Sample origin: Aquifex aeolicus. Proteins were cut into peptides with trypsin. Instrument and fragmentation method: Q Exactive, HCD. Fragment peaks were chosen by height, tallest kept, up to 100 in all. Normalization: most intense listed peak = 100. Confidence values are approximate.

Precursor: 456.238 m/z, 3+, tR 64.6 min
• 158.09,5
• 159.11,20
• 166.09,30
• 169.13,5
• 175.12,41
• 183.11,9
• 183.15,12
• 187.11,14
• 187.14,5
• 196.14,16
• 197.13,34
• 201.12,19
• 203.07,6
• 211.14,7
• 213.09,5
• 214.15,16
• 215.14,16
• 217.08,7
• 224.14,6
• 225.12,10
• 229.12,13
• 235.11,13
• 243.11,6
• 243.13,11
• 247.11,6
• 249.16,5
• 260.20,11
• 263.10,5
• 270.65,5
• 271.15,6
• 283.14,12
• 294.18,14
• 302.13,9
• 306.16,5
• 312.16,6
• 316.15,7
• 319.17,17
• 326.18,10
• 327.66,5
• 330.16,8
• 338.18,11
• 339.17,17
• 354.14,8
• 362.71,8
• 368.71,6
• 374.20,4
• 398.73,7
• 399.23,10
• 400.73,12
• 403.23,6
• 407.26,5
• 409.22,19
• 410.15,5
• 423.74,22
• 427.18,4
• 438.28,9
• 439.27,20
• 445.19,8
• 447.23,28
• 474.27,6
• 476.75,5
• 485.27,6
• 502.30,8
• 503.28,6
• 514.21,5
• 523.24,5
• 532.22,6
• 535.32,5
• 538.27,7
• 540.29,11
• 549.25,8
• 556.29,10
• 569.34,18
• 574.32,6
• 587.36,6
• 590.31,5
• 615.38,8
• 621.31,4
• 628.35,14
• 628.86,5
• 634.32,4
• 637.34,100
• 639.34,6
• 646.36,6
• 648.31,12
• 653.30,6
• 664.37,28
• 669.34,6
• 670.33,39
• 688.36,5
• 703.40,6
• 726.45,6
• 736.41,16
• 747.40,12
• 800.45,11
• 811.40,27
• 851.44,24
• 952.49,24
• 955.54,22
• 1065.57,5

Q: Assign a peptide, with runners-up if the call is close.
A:
1. VSDLTDVPHVER (99%)

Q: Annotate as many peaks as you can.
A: 637.34 [y5]; 175.12 [y1]; 952.49 [y8]; 851.44 [y7]; 159.11 [a2]; 319.17 [y5++]; 736.41 [y6]; 187.11 [b2]; 540.29 [y4]; 302.13 [b3]; 330.16 [internal DLT]; 445.19 [internal DLTD]; 316.15 [internal SDL]; 403.23 [y3]; 312.16 [internal DVP]; 368.71 [y6++]; 158.09 [y1-NH3]; 270.65 [y4++]; 1065.57 [y9]; 476.75 [y8++]; 634.32 [y11++]

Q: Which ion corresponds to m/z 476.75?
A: Peak at m/z 476.75, assigned y8++: the last 8 residues (TDVPHVER), charge 2+.

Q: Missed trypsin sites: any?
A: Zero missed sites.